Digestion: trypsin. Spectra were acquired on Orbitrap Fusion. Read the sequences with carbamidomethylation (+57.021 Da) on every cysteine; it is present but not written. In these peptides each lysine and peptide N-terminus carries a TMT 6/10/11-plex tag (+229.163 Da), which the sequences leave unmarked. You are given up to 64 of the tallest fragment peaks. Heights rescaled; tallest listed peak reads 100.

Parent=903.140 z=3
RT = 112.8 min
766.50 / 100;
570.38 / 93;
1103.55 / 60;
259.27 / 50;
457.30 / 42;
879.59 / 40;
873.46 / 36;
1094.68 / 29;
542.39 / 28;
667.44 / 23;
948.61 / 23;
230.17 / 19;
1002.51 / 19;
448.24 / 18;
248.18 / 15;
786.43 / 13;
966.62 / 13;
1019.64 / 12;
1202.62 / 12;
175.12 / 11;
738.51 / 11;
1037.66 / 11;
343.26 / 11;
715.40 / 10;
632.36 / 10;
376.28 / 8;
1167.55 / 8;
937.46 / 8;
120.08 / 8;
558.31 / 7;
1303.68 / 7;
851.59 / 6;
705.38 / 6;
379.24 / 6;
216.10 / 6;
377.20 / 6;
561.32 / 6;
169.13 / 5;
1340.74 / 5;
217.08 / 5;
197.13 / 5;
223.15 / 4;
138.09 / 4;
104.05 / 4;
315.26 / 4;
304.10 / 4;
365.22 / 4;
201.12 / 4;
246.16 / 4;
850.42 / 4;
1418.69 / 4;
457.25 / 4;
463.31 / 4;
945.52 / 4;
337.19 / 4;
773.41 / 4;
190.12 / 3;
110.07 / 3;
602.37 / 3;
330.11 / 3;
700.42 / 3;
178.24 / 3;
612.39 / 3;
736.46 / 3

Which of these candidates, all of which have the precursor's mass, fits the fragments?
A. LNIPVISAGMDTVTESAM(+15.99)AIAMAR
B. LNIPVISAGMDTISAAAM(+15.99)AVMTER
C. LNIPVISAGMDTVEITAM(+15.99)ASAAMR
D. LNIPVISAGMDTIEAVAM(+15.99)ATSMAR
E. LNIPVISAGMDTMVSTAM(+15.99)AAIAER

Chosen: A (LNIPVISAGMDTVTESAM(+15.99)AIAMAR).

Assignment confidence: confident
Peak annotations: 104.05 is imm M, 169.13 is internal-PV-CO, 175.12 is y1, 197.13 is internal-PV, 201.12 is internal-IS, 216.10 is internal-SAG, 217.08 is internal-DT, 230.17 is intact tag, 246.16 is y2, 304.10 is internal-GMD, 315.26 is a1, 343.26 is b1, 377.20 is y3, 448.24 is y4, 457.30 is b2, 542.39 is a3, 561.32 is y5, 570.38 is b3, 632.36 is y6, 667.44 is b4, 715.40 is y7-CH4SO, 738.51 is a5, 766.50 is b5, 786.43 is y8-CH4SO, 850.42 is y8, 851.59 is a6, 873.46 is y9-CH4SO, 879.59 is b6, 937.46 is y9, 948.61 is b7-H2O, 966.62 is b7, 1002.51 is y10-CH4SO, 1019.64 is b8-H2O, 1037.66 is b8, 1094.68 is b9, 1103.55 is y11-CH4SO, 1167.55 is y11, 1202.62 is y12-CH4SO, 1303.68 is y13-CH4SO, 1340.74 is b11, 1418.69 is y14-CH4SO